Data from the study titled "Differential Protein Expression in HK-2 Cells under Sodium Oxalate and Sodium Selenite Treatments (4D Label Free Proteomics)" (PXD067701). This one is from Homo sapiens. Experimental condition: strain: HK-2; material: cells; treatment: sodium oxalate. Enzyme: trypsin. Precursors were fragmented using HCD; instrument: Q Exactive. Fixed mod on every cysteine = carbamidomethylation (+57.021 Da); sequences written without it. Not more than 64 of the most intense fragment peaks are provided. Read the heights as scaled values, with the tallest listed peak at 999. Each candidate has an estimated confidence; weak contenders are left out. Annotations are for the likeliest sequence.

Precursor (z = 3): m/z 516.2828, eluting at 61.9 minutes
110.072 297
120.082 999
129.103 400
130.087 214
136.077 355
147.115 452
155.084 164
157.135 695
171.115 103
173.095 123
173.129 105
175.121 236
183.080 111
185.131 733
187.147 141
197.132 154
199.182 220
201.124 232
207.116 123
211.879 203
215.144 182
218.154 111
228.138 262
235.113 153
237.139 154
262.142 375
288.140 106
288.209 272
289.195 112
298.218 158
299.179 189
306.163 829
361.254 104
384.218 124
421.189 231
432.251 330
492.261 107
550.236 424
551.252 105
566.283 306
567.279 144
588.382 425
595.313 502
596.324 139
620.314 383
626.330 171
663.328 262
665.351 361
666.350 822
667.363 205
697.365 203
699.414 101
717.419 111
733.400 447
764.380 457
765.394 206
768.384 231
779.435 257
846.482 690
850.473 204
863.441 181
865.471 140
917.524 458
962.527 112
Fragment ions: 147.115 (y1 +K), 262.142 (y2 +D), 432.251 (y4 +GL), 595.313 (y5 +Y), 666.350 (y6 +A), 779.435 (y7 +L), 850.473 (y8 +A), 228.138 (b2 +IN), 626.330 (b6), 697.365 (b7 +A), 768.384 (b8 +A), 129.103 (y1-H2O), 130.087 (y1-NH3), 136.077 (immonium Y)
Match: INEPTAAALAYGLDK [50%]; or INEPTAAAIAYGLDK [50%]
The sequence fits with Ile and with Leu.
Neutral mass: 1545.827 Da